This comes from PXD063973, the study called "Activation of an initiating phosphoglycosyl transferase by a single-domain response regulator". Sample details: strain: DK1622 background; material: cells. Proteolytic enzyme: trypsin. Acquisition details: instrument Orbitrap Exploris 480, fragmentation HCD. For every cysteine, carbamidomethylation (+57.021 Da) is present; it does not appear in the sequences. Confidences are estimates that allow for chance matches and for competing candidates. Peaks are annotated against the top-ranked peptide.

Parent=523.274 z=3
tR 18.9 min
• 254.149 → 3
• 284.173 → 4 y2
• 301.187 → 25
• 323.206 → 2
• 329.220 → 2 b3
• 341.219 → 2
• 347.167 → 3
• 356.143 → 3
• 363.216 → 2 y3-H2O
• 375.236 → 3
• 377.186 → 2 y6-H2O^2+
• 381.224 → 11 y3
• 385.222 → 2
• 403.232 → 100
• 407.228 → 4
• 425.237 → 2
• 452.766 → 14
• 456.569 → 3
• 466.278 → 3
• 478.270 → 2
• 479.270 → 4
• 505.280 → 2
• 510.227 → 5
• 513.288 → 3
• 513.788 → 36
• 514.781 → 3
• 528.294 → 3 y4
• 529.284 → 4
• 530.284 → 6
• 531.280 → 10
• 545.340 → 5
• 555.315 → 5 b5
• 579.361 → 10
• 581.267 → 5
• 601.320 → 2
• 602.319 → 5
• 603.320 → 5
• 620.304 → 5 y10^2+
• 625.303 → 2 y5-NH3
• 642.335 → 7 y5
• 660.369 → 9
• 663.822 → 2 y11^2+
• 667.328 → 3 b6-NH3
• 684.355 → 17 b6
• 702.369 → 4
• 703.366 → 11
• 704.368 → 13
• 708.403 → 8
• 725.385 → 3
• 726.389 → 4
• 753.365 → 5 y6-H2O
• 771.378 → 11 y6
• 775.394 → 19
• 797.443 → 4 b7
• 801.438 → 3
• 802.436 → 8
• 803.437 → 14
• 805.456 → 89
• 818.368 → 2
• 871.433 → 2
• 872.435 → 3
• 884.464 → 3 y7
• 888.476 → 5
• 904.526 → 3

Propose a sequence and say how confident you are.
KLSPEEIENFPHK
Confidence: firm, 99%

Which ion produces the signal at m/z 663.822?
m/z 663.822 is due to y11^2+, that is, the last 11 residues (SPEEIENFPHK), charge 2+.

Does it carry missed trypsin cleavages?
1: after K1.

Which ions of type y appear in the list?
y2, y3, y4, y5, y6, y7, y10 and y11.

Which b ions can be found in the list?
b3, b5, b6 and b7.